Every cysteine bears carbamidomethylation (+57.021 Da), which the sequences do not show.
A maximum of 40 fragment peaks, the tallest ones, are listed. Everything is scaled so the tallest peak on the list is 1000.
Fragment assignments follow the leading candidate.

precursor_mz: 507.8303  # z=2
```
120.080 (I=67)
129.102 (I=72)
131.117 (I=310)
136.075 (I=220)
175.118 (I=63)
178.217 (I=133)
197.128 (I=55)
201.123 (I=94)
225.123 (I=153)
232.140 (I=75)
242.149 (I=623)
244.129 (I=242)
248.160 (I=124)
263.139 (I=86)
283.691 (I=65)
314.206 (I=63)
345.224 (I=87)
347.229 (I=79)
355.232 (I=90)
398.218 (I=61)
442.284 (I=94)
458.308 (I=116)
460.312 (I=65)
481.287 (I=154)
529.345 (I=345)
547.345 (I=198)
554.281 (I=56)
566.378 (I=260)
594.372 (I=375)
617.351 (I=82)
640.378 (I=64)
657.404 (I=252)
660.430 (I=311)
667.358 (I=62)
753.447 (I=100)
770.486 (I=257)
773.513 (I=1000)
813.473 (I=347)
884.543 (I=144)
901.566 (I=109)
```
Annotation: y2 248.160, y3 347.229, y4 460.312, y5 547.345, y6 660.430, y7 773.513, y8 901.566, b2 242.149, b3 355.232, y1-H2O 129.102, y8-NH3 884.543, y8-H2O(2+) 442.284, b2-NH3 225.123, internal LS 201.123, internal LLS 314.206
Possible sequences:
#1 LQLLSLVTK: 0.99
Modified residues: none
Calculated mass: 1013.6485 Da
Backbone bonds with an ion: 7 of 8
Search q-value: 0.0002
Source protein: Gasdermin-E (GSDME, O60443)
Residues: 31-39
Organism: Homo sapiens
Residues the ladder does not order: T8-K9
Further peaks fit a co-eluting peptide: SGVLQALLGR, 2+, precursor 507.31. Ions: y1 175.118, y2 232.140, b3 244.129, y3 345.224, y4 458.308, y5 529.345, y6 657.404, y7 770.486

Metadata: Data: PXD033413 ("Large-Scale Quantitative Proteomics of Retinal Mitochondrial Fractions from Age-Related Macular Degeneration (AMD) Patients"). The sample was taken from Homo sapiens. Experimental condition: material: retinal pigment epithelium, organelle-enriched fraction; clinical group: no AMD (Minnesota Grading System stage 1). Enzymatic digestion was performed using trypsin. The spectra were recorded on Orbitrap Fusion Lumos.